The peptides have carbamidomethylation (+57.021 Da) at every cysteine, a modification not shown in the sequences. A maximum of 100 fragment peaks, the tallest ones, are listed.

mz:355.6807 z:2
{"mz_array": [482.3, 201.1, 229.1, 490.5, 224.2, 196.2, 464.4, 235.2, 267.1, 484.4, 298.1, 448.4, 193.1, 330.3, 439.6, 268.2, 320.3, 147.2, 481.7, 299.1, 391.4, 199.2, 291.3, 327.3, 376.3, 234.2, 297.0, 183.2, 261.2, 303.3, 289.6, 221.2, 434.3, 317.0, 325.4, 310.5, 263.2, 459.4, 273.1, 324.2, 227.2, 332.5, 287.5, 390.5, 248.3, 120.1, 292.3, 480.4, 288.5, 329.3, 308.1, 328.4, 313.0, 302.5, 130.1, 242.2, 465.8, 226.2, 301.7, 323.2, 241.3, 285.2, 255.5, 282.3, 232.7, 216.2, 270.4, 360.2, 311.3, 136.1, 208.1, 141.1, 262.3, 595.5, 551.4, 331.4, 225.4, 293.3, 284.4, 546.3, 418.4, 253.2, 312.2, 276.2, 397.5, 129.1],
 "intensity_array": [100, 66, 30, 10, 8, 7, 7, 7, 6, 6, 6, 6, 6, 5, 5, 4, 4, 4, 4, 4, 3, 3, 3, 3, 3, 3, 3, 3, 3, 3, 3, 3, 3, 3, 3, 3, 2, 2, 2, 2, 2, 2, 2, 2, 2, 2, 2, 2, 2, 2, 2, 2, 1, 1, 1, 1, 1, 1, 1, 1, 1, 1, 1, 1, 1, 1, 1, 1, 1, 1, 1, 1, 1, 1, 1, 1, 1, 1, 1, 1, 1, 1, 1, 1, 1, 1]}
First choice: EAPPSPL, 0.50
Neutral mass: 709.347 Da
Fragment ions:
b2: 201.1
y2: 229.1
b5: 482.3

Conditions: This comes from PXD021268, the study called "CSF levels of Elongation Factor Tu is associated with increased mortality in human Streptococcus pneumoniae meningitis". The sample comes from Homo sapiens. The sample: material: cerebrospinal fluid; clinical group: pneumococcal meningitis; time: hospital admission, before antibiotics. The proteins had been digested by trypsin. Instrument: LTQ Orbitrap (fragmentation by CID). The fragment scans are low resolution (about ±0.5 m/z).